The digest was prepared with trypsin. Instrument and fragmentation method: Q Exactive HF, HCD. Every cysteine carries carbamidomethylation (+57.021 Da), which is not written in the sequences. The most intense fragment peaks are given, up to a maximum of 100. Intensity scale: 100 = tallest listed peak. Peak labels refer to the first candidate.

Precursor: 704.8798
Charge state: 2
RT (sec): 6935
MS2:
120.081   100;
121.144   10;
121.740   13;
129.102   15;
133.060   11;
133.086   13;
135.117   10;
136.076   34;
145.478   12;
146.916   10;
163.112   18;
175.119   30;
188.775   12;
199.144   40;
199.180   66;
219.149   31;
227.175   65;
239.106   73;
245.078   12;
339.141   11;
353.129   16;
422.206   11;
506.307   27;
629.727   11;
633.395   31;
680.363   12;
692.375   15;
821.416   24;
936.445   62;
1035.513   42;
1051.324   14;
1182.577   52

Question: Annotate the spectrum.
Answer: [(175.119, "y1 +R"), (506.307, "y4 +AFL"), (692.375, "y6 +AD"), (821.416, "y7 +E"), (936.445, "y8 +D"), (1035.513, "y9 +V"), (1182.577, "y10 +F"), (227.175, "b2 +LL"), (199.180, "a2"), (245.078, "internal DE"), (120.081, "imm(F)")]

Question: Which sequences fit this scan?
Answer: LLFVDEADAFLR - secure

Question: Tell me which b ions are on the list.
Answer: b2.

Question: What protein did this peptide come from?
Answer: ATPase family AAA domain-containing protein 3A (ATAD3A, Q9NVI7), residues 407 to 418; it is shared, with other genes numbering 1.

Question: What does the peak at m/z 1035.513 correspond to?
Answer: m/z 1035.513, ion y9, the last 9 residues (VDEADAFLR), charge 1+.